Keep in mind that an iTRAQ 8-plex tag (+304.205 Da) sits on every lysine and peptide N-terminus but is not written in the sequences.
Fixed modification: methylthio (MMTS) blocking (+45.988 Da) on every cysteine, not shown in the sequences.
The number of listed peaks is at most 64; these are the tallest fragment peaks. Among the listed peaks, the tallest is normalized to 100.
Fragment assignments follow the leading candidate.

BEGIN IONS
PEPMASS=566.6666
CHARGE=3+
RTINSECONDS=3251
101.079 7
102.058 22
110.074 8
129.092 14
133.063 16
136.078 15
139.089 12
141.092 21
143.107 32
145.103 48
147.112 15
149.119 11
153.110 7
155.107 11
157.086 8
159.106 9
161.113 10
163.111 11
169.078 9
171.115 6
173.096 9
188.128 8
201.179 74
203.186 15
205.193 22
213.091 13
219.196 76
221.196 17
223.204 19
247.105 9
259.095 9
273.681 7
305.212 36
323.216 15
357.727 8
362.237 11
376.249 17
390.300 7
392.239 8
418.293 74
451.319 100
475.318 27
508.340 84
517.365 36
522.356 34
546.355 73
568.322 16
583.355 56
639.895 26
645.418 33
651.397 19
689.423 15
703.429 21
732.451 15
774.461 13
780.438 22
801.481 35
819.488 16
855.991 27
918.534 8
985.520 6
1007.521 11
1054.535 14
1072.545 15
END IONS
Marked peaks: 305.21 intact tag, 362.24 b1, 451.32 y1, 475.32 b2, 522.36 y2, 546.36 b3, 645.42 b4, 651.40 y3, 732.45 b5, 780.44 y4, 801.48 b6-H2O, 819.49 b6
Peptide call: GIAVSSVEEAK - firm, 99%
Theoretical neutral mass: 1696.9821 Da
Precursor error: -2.4 ppm
Share of listed intensity explained: 29%
Bond coverage: 10 of 10
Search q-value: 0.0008
Measured neutral mass: 1696.978 Da
Order not shown by the fragments: none

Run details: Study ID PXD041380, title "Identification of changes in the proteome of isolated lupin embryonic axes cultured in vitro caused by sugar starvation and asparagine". Species in the dataset: Lupinus albus and Lupinus mutabilis. The study asks how sugar starvation and asparagine feeding change the proteome of lupin embryonic axes, with a focus on lipid breakdown, peroxisomes and autophagy. Embryonic axes of white lupin and Andean lupin were isolated from imbibed seeds and cultured for 96 h in the dark on Heller medium with or without 60 mM sucrose, each with or without 35 mM asparagine. Proteins were compared by multiplexed iTRAQ labelling in three independent experiments. Axes ground in liquid nitrogen, Tris buffer extraction, TCA/acetone precipitation, FASP digestion, iTRAQ 8plex labelling, pooled, high-pH reversed-phase fractionation (25 fractions), LC-MS/MS on Q Exactive. Recorded for this sample: material: embryonic axes; time: 96 h in vitro culture; medium: Heller medium. Protein digestion was performed with trypsin. Mass spectrometer used: Q Exactive.